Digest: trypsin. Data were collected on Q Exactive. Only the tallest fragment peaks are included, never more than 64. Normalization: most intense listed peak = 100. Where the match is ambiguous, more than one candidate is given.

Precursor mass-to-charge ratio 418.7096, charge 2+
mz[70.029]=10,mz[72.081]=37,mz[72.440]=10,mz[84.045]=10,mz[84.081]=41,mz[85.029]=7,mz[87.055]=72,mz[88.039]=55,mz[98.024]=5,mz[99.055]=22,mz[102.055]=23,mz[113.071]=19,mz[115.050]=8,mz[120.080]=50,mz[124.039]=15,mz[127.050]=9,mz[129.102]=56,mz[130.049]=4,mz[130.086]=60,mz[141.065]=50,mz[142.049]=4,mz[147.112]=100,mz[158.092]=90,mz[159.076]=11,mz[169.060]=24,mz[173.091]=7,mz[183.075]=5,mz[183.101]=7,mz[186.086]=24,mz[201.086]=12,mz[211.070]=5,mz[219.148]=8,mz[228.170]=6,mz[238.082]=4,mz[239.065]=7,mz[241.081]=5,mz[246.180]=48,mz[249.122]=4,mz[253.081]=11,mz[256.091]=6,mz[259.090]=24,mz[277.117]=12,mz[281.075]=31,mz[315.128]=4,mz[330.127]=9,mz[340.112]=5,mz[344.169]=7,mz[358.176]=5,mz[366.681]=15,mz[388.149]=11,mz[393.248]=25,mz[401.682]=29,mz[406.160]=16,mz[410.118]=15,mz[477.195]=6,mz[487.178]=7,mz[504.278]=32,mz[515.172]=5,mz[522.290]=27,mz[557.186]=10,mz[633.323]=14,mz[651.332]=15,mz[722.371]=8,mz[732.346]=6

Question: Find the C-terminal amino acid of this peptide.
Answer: Lysine (K)

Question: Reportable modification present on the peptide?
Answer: Nope.

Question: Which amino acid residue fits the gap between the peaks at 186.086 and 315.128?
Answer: With a residue mass of 129.043, glutamate (E) matches the gap of 129.042.

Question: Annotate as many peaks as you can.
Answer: y1 +K at 147.11 | y2 +V at 246.18 | y3 +F at 393.25 | y4 +E at 522.29 | y5 +E at 651.33 | y6 +A at 722.37 | b2 +NA at 186.09 | b3 +E at 315.13 | y1-H2O at 129.10 | y1-NH3 at 130.09 | y2-H2O at 228.17 | y4-H2O at 504.28 | y5-H2O at 633.32 | b2-NH3 at 169.06 | a1 at 87.06 | a2 at 158.09 | internal AE-CO at 173.09 | internal AE-H2O at 183.08 | internal AE at 201.09 | internal EE-H2O at 241.08 | internal EF-CO at 249.12 | internal EE at 259.09 | internal EF at 277.12 | internal AEE at 330.13 | internal EEF-H2O at 388.15 | internal EEF at 406.16 | internal AEEF at 477.20 | imm(V) at 72.08 | imm(E-H2O) at 84.05 | imm(K-NH3) at 84.08 | imm(E) at 102.06 | imm(F) at 120.08

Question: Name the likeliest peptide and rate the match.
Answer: NAEEFVK (0.99)

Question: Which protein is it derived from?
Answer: Prokaryotic ubiquitin-like protein Pup (pup, A0A0K2GHB5), residues 51 to 57.

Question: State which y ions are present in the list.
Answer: y1, y2, y3, y4, y5 and y6.